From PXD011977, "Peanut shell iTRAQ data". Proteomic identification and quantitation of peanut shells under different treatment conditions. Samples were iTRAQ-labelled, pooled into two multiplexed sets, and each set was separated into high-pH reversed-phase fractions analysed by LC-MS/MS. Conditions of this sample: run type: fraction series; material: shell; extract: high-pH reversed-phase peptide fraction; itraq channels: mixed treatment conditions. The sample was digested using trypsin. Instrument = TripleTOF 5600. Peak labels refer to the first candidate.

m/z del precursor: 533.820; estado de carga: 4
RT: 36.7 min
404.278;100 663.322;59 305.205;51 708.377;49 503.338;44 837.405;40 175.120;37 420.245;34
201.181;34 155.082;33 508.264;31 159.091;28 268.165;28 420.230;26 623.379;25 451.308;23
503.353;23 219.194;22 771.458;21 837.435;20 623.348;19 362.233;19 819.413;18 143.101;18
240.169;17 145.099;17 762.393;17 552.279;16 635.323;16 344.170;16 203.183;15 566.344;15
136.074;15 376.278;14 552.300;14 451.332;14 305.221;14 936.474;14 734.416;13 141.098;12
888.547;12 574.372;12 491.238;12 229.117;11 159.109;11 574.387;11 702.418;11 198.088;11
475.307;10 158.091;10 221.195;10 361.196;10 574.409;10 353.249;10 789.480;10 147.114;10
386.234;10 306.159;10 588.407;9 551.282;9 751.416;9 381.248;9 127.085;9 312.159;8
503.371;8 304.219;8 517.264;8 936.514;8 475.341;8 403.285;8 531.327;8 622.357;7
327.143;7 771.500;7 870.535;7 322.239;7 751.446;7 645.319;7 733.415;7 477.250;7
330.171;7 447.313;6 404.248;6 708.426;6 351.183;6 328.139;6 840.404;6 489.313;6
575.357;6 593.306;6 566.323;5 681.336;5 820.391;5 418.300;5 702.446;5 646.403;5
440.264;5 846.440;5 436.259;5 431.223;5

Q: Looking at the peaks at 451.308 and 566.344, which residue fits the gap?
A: Delta = 115.036; match: aspartate (D) (residue mass 115.027).

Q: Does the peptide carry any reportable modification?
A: Yes. On the peptide: an iTRAQ 8-plex tag on the N-terminus and an iTRAQ 8-plex tag on K15.

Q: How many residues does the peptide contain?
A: Peptide length = 15 residues.

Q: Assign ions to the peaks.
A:
| m/z | ion |
|---|---|
| 404.278 | b1 |
| 268.165 | int(LPG) |
| 623.379 | y3 |
| 451.308 | y1 |
| 503.353 | b2 |
| 771.458 | b5-H2O |
| 566.344 | y2 |
| 376.278 | a1 |
| 734.416 | y4-NH3 |
| 888.547 | b6 |
| 574.387 | b3 |
| 789.480 | b5 |
| 751.416 | y4 |
| 381.248 | int(LPGI) |
| 475.341 | a2 |
| 870.535 | b6-H2O |
| 733.415 | y4-H2O |
| 489.313 | y6²⁺ |
| 566.323 | int(PGILQG) |
| 702.446 | b4 |

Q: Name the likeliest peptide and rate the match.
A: (itraq8)-VVAQSVLPGILQGDK(itraq8), probability 0.99